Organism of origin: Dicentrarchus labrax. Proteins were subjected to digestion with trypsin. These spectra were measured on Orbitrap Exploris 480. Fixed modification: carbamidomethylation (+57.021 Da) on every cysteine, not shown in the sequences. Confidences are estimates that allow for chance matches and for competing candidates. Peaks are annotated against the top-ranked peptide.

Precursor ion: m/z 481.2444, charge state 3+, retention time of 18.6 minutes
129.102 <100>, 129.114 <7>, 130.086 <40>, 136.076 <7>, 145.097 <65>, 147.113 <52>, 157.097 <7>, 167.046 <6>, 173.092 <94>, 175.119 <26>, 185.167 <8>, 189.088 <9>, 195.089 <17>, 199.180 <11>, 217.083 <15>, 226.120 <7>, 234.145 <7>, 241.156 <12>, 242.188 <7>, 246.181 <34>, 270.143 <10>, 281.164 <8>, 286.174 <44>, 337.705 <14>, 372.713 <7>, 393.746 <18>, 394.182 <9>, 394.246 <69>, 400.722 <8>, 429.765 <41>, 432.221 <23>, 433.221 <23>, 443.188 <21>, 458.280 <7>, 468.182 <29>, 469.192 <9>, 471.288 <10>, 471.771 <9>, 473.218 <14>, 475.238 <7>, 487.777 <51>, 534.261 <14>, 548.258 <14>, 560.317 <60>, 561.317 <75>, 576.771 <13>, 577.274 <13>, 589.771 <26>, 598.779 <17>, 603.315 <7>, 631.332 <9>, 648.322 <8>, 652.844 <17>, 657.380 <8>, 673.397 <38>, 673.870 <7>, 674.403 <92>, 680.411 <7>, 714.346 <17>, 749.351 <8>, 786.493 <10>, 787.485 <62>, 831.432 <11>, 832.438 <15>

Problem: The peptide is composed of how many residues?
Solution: 13 residues in total.

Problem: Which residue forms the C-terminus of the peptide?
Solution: Lysine (K)

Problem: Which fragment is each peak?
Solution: 129.102 is y1-18, 147.113 is y1, 487.777 is y8(2+), 130.086 is y1-17, 246.181 is y2, 468.182 is b5, 589.771 is b11-18(2+), 443.188 is b8(2+), 195.089 is b2, 598.779 is b11(2+), 652.844 is y12(2+), 548.258 is b10(2+), 648.322 is b12(2+), 475.238 is precursor-18(3+), 129.114 is imm. R

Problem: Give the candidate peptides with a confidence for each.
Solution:
1. HGGTDTRCPLTVK | confident

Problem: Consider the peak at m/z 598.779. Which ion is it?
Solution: m/z 598.779 is b11(2+): the first 11 residues (HGGTDTRCPLT), charge 2+.